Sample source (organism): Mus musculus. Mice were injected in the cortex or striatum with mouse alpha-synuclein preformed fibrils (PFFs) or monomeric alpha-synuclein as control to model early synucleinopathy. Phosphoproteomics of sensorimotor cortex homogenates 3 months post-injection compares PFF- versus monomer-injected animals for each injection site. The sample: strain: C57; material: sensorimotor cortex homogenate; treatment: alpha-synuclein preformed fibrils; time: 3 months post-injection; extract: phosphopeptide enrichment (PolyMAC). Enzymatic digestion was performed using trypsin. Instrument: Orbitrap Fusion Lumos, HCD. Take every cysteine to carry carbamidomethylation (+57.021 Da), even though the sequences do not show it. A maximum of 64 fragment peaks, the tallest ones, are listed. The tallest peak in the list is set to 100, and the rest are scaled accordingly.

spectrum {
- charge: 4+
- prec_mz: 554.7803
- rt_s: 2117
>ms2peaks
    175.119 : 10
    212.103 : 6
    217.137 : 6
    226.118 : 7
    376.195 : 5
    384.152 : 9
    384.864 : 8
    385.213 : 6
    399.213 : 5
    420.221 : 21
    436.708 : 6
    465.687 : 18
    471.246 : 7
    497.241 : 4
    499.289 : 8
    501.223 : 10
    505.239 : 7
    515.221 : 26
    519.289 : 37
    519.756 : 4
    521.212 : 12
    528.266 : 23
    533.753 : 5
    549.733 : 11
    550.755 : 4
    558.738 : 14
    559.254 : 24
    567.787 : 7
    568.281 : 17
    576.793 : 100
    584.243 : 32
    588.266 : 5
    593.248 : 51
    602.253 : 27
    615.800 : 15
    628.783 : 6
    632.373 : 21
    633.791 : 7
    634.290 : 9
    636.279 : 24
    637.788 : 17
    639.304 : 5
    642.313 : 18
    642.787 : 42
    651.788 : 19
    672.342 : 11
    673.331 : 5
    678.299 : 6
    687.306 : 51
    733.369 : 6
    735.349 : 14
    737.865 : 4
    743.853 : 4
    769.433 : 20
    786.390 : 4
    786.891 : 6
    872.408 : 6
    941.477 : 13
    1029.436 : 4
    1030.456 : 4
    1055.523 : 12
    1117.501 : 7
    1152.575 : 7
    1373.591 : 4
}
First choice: KSADKDPMLLSGTHVMEGSGR
ID confidence: 90%
Other contenders: none
Share of listed intensity explained: 16%
Bonds covered: 11 of 20
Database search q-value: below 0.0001
Neutral mass: 2215.092 Da
Fragment annotation:
  175.12 y1
  376.20 y4
  436.71 y8++
  505.24 y5
  559.25 y11++
  615.80 y12++
  636.28 y6
  672.34 y13++
  735.35 y7
  737.87 y14++
  786.39 y15++
  786.89 y15++ M+1
  872.41 y8
  1117.50 y11
Probable co-eluting peptide: TMHGHDHNVSSVAIMPNGDHIVSASR (5+, m/z 554.67): y4 420.22, y5 519.29, y6 632.37, y7 769.43, y9 941.48, b9 1029.44, y10 1055.52, y11 1152.58